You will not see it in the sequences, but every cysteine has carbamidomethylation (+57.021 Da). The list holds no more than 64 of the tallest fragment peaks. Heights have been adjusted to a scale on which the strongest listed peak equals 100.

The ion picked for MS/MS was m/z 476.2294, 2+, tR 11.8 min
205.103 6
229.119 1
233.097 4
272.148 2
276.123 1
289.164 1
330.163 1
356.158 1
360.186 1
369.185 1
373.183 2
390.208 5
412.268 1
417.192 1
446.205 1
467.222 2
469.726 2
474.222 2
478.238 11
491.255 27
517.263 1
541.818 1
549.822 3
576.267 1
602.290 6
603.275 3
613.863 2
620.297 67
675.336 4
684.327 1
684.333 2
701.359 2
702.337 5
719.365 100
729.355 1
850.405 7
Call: TMVETTNR [confident]
Calculated mass: 950.4491 Da | Precursor mass error: -5.1 ppm | Explained intensity: 85% | Backbone bonds with an ion: 6 of 7 | Precursor neutral mass: 950.444 Da | Residues whose order the peaks leave open: N7-R8
Peak annotations: 229.119 [internal VE], 233.097 [b2], 289.164 [y2], 330.163 [internal VET], 360.186 [y6^2], 373.183 [y3-NH3], 390.208 [y3], 417.192 [y7-NH3^2], 467.222 [prec-H2O^2], 491.255 [y4], 602.290 [y5-H2O], 603.275 [y5-NH3], 620.297 [y5], 701.359 [y6-H2O], 702.337 [y6-NH3], 719.365 [y6], 850.405 [y7]

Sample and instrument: Species of origin: Flavobacterium sp. F52. Sample details: material: whole cells; medium: minimal A medium with glucose. The peptides result from digestion with trypsin. Mass spectrometer used: Orbitrap Fusion.